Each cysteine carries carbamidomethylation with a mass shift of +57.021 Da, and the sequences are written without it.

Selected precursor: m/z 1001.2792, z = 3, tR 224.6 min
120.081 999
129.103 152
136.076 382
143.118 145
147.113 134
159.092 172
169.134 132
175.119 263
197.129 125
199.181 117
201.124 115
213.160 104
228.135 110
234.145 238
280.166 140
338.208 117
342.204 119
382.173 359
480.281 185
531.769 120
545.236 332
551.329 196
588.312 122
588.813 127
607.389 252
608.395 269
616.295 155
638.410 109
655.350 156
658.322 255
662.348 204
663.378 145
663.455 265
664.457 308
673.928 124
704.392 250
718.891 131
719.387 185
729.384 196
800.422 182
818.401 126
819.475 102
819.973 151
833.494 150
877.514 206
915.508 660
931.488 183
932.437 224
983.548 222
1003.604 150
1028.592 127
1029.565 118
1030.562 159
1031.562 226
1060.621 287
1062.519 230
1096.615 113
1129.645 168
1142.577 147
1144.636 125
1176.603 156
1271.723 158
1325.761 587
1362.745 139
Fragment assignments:
- 147.11: y1 +K
- 983.55: y9
- 1096.62: y10 +L
- 197.13: b2 +VP
- 129.10: y1-H2O
- 819.48: y15-H2O(2+)
- 819.97: y15-NH3(2+)
- 280.17: b3-H2O
- 833.49: b8-H2O
- 169.13: a2
- 120.08: F immonium
Sequence: VPTPIPVFVLIVAIFLSVLPIVEDPSVK (about even)
Precursor neutral mass: 3000.816 Da

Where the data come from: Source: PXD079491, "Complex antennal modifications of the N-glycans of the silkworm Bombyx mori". The origin of the sample is Bombyx mori. Proteins were digested with trypsin. Instrument = Q Exactive HF; fragmentation = HCD.